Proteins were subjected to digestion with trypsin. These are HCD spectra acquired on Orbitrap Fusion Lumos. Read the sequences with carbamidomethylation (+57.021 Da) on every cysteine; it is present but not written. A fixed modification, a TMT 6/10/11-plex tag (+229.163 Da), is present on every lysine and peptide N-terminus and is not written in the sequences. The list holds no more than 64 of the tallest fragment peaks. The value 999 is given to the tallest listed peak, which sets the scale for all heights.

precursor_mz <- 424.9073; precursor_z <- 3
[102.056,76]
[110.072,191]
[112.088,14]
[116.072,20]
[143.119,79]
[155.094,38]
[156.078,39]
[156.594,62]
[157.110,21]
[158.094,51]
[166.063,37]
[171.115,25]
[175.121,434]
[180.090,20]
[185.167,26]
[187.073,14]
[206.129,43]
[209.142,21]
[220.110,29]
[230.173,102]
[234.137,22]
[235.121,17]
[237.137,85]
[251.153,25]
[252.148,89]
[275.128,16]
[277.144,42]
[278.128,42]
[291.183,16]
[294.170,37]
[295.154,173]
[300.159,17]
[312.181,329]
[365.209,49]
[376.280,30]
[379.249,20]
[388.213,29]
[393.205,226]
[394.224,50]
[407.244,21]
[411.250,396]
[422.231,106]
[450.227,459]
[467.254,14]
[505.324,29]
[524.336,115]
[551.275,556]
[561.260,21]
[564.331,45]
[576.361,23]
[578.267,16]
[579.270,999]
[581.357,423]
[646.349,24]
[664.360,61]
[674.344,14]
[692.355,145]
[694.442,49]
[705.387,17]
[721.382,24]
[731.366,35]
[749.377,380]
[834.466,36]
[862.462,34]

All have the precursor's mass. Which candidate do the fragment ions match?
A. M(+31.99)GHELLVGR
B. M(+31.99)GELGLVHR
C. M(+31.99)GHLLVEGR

B, peptide M(+31.99)GELGLVHR.

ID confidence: probable
Fragment ions:
y1: 175.121
y2: 312.181
y2²⁺: 156.594
y3: 411.250
y3²⁺: 206.129
y4: 524.336
y5: 581.357
y5²⁺: 291.183
y6: 694.442
b1: 393.205
b2: 450.227
b3: 579.270
b4: 692.355
b5: 749.377
b6: 862.462
y1-H2O: 157.110
y1-NH3: 158.094
y2-H2O: 294.170
y2-NH3: 295.154
y3-NH3: 394.224
y5-NH3: 564.331
b3-H2O: 561.260
b4-H2O: 674.344
b5-H2O: 731.366
a1: 365.209
a2: 422.231
a3: 551.275
a4: 664.360
a5: 721.382
a6: 834.466
int(LG-CO): 143.119
int(LG): 171.115
int(GE): 187.073
int(VH-CO): 209.142
int(VH): 237.137
int(GEL): 300.159
int(GLVH): 407.244
imm E: 102.056
imm H: 110.072
imm R-NH3: 112.088
intact tag: 230.173